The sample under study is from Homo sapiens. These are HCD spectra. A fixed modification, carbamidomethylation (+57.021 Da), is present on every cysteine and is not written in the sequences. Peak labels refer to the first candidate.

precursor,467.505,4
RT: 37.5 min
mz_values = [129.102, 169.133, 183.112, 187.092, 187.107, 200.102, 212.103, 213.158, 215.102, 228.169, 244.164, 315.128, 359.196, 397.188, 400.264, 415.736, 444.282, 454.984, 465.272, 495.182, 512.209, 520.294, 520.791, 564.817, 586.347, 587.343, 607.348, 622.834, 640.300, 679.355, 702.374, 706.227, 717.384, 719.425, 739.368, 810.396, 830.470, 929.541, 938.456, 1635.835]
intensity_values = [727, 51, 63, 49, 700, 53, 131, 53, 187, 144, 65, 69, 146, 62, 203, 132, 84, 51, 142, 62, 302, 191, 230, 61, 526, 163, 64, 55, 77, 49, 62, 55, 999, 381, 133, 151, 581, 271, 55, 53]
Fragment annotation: 244.164 -> y2 +PK | 400.264 -> y3 +R | 586.347 -> y4 +W | 717.384 -> y5 +M | 359.196 -> y5 2+ | 830.470 -> y6 +L | 415.736 -> y6 2+ | 929.541 -> y7 +V | 465.272 -> y7 2+ | 564.817 -> y9 2+ +AQ | 679.355 -> y11 2+ +ND | 228.169 -> b2 +VK | 739.368 -> b7 | 810.396 -> b8 +A | 938.456 -> b9 +Q | 129.102 -> y1-H2O | 520.791 -> y8-NH3 2+ | 397.188 -> b8-NH3 2+ | 200.102 -> int(AQ) | 212.103 -> int(PN) | 213.158 -> int(VL) | 315.128 -> int(DAQ) | 512.209 -> int(PNAND)
Proposed sequence: VKPNANDAQVLMWRPK, 99%
Mods: none; Formula: C83H135N25O22S; Residues the ladder does not order: V1-K2, P3-A5, N6-D7, P15-K16